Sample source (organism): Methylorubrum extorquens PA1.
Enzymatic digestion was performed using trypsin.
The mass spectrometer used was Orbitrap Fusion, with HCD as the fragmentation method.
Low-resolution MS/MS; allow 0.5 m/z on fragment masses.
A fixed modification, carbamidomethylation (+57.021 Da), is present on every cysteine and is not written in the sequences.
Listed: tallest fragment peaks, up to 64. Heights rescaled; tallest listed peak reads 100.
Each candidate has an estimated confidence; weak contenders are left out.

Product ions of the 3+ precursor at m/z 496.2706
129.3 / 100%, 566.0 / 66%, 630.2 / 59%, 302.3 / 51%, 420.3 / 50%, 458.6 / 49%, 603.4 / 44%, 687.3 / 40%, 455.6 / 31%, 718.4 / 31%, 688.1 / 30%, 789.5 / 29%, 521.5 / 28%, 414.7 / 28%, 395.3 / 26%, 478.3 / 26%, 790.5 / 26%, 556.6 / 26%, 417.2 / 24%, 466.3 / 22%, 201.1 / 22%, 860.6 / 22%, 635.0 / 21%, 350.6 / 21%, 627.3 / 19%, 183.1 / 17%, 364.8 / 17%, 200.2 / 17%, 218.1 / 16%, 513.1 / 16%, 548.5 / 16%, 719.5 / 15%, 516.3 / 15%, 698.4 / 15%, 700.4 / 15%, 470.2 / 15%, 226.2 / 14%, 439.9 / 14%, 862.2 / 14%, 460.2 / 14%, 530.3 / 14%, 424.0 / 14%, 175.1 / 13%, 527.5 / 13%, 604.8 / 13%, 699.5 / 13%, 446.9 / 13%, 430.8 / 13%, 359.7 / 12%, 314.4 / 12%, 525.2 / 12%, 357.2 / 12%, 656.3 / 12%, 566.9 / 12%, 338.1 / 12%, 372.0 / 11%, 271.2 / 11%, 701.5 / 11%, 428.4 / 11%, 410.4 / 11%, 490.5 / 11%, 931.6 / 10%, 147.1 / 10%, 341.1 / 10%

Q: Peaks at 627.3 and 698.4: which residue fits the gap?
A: Gap 71.1: alanine (A), residue mass 71.0.

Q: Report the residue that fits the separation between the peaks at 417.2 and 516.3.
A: For a gap of 99.1, the match is valine (V), with residue mass 99.1.

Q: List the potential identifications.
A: {"LDKAQAAADSVNKR": "99%"}

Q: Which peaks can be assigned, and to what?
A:
175.1	y1 +R
417.2	y3 +NK
516.3	y4 +V
603.4	y5 +S
302.3	y5++
718.4	y6 +D
789.5	y7 +A
395.3	y7++
860.6	y8 +A
430.8	y8++
931.6	y9 +A
466.3	y9++
530.3	y10++ +Q
566.0	y11++ +A
630.2	y12++ +K
420.3	y12+++
687.3	y13++ +D
458.6	y13+++
357.2	b3 +LDK
428.4	b4 +A
627.3	b6 +QA
314.4	b6++
698.4	b7 +A
700.4	y6-H2O
201.1	a2
490.5	precursor-H2O+++
719.5	y6 M+1

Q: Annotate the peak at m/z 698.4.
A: Assignment for m/z 698.4: b7, i.e. the first 7 residues (LDKAQAA), charge 1+.